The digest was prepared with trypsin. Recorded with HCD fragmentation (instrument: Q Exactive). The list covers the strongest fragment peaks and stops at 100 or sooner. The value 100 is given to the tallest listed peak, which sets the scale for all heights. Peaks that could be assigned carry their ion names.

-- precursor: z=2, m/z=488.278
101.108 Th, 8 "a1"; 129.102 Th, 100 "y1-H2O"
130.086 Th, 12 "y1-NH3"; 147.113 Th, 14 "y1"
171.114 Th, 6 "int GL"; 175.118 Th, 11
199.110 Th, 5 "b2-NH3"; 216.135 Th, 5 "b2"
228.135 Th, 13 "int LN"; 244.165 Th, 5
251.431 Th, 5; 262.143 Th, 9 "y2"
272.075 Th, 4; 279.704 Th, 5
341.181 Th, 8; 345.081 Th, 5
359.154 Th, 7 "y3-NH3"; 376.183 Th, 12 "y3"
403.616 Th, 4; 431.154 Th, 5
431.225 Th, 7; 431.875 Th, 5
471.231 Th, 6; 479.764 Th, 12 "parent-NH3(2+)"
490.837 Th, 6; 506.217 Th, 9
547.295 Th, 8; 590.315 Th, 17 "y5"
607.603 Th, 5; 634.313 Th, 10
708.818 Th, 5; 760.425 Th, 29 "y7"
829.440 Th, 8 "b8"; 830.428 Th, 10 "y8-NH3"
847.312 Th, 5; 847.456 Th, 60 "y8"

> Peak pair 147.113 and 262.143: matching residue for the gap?
Here the gap is 115.030, a match for aspartate (D) with its residue mass of 115.027.

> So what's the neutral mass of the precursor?
M = (m/z − 1.00728) × 2 = 974.541 Da.

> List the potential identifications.
KSGLTLNDK [99%]

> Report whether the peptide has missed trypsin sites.
Missed after K1; count 1.

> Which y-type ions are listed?
y1, y2, y3, y5, y7 and y8.